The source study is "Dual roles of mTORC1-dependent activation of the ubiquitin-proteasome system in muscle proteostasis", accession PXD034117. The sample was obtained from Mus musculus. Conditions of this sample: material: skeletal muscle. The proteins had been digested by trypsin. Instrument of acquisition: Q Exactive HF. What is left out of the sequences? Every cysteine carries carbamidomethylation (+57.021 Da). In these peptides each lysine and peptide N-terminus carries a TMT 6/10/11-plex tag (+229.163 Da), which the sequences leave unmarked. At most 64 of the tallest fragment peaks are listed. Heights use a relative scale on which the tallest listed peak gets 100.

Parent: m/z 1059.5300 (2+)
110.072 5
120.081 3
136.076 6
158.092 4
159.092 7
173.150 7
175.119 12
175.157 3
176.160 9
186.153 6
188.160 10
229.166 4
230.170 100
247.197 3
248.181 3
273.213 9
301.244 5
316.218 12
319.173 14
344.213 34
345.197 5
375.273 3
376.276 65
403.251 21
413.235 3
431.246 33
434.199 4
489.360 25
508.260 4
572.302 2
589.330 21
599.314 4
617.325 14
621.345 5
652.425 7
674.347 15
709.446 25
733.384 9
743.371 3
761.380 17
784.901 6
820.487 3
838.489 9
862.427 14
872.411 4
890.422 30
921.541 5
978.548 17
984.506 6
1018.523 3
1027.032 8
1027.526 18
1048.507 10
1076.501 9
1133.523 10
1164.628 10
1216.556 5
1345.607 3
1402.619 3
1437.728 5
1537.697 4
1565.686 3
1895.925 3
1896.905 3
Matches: {"NSWGSEWGM(ox)EGYIK": "99%"}
Mods: oxidation on M9; Calculated mass: 2117.0294 Da; Bonds covered: 13 of 13; Stretches of unproven order: none
Fragment ions: 136.076: imm Y, 159.092: imm W, 230.170: whole tag, 316.218: a1, 344.213: b1, 376.276: y1, 403.251: a2, 413.235: b2-H2O, 431.246: b2, 489.360: y2, 589.330: a3, 599.314: b3-H2O, 617.325: b3, 652.425: y3, 674.347: b4, 709.446: y4, 733.384: a5, 743.371: b5-H2O, 761.380: b5, 838.489: y5, 862.427: a6, 872.411: b6-H2O, 890.422: b6, 978.548: y7-CH4SO, 1027.526: prec-CH4SO^2, 1048.507: a7, 1076.501: b7, 1133.523: b8, 1164.628: y8-CH4SO, 1216.556: b9-CH4SO, 1345.607: b10-CH4SO, 1402.619: b11-CH4SO, 1437.728: y11-CH4SO, 1565.686: b12-CH4SO